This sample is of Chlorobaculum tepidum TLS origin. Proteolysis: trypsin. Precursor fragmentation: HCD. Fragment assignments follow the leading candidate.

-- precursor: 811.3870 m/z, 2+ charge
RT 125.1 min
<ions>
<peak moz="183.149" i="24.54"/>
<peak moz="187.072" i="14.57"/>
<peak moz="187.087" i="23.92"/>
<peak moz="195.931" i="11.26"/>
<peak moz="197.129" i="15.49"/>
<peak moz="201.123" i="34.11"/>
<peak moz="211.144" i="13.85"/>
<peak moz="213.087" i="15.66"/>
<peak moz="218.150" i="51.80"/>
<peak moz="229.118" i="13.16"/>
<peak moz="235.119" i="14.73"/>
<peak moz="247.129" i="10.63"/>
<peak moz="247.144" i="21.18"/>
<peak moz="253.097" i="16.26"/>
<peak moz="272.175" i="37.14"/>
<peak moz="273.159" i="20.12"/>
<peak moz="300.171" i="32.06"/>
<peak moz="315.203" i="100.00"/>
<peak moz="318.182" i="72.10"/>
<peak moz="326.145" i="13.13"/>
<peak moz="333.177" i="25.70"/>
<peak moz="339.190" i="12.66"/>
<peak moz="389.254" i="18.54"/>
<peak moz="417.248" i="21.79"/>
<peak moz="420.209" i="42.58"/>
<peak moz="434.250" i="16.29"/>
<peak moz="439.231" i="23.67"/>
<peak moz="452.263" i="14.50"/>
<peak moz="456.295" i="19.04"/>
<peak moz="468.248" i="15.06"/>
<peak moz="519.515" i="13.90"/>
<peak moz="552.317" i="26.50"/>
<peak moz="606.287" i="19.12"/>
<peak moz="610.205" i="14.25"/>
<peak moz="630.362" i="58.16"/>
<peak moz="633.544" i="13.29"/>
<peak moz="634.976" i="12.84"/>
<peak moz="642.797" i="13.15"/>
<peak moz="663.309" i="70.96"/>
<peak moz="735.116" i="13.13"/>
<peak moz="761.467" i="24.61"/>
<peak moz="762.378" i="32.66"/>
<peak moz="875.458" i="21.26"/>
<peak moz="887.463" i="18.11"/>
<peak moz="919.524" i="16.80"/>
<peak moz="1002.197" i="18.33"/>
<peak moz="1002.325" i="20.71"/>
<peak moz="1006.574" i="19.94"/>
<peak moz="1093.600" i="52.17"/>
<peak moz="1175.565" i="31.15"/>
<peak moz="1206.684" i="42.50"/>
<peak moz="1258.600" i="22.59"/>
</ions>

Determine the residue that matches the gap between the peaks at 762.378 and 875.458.
A difference of 113.080 is observed; it matches leucine or isoleucine (L/I), residue mass 113.084.

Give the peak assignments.
663.309,y6
218.150,y2
420.209,y4
272.175,a2
201.123,y2-NH3
762.378,y7
300.171,b2
1175.565,y11
333.177,y3
1258.600,y12-CH4SO
875.458,y8
606.287,y5

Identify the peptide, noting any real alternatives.
IWM(ox)NGELVGWSDAK (99%)

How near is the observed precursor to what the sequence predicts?
Calculation gives m/z 811.3876, hence an error of -0.7 ppm.